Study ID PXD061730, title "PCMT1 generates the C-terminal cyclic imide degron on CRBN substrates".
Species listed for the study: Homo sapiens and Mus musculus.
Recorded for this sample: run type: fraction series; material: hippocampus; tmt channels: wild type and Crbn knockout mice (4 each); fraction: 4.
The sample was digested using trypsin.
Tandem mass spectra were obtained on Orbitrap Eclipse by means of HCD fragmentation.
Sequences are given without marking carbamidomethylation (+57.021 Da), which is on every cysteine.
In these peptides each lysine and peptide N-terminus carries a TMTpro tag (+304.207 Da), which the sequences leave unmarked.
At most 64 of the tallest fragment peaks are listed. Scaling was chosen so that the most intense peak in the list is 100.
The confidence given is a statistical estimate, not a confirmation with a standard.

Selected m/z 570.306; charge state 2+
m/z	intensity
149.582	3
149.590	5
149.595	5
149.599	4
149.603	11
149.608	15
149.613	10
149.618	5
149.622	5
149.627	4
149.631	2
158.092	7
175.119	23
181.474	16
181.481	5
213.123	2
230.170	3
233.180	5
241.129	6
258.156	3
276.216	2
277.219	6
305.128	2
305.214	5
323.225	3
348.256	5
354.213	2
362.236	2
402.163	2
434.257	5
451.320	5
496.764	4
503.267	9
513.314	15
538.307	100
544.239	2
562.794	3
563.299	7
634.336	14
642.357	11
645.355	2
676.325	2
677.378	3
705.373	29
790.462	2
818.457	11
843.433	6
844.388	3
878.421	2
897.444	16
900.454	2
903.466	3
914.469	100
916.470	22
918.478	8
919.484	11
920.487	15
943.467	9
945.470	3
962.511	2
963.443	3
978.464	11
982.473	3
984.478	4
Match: EEAALM[+15.9949]R (very high, 98%)
Chemical formula: C41[13C]7H83N11[15N]2O16S
Monoisotopic mass: 1138.5977 Da
Cleavages seen: 6 of 6
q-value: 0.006
Observed mass: 1138.597 Da
Interpreted peaks:
175.119  y1 +R
434.257  b1 +E
563.299  b2 +E
634.336  b3 +A
705.373  b4 +A
818.457  b5 +L
158.092  y1-NH3
258.156  y2-CH4SO
305.128  y2-NH3
513.314  y5-CH4SO
642.357  y6-CH4SO
677.378  a4
790.462  a5
538.307  prec-CH4SO 2+
305.214  intact tag